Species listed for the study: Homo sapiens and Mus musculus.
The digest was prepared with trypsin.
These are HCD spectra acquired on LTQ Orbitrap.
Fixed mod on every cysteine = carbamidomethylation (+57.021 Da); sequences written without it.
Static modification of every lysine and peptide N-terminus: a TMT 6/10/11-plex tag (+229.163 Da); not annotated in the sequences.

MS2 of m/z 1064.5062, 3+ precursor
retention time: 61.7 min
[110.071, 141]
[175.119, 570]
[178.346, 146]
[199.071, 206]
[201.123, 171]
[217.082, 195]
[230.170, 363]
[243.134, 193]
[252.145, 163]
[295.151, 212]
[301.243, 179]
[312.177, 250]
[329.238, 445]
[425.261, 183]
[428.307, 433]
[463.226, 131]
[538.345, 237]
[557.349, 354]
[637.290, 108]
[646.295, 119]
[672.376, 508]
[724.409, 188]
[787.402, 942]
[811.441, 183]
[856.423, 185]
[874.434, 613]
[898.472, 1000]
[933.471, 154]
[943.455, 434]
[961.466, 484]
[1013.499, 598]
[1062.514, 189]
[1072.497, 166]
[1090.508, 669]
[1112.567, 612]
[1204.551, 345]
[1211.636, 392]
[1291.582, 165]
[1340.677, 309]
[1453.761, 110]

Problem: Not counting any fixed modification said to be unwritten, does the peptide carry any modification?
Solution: No, none to report.

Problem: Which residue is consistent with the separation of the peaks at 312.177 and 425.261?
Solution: The spacing of 113.084 matches leucine or isoleucine (L/I), whose residue mass is 113.084.

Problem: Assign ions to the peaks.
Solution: {"175.119": "y1 +R", "312.177": "y2 +H", "425.261": "y3 +I", "538.345": "y4 +I", "724.409": "y6 +GE", "811.441": "y7 +S", "898.472": "y8 +S", "1013.499": "y9 +D", "1112.567": "y10 +V", "1211.636": "y11 +V", "1340.677": "y12 +E", "1453.761": "y13 +L", "329.238": "b1 +V", "428.307": "b2 +V", "557.349": "b3 +E", "672.376": "b4 +D", "787.402": "b5 +D", "874.434": "b6 +S", "961.466": "b7 +S", "1090.508": "b8 +E", "1204.551": "b9 +N", "1291.582": "b10 +S", "295.151": "y2-NH3", "856.423": "b6-H2O", "943.455": "b7-H2O", "1072.497": "b8-H2O", "301.243": "a1", "933.471": "a7", "1062.514": "a8", "199.071": "int SE-H2O", "201.123": "int SL", "217.082": "int SE", "243.134": "int LE", "110.071": "immonium H", "230.170": "whole tag"}

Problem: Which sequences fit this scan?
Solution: VVEDDSSENSSESGSLEVVDSSGEIIHR (99%)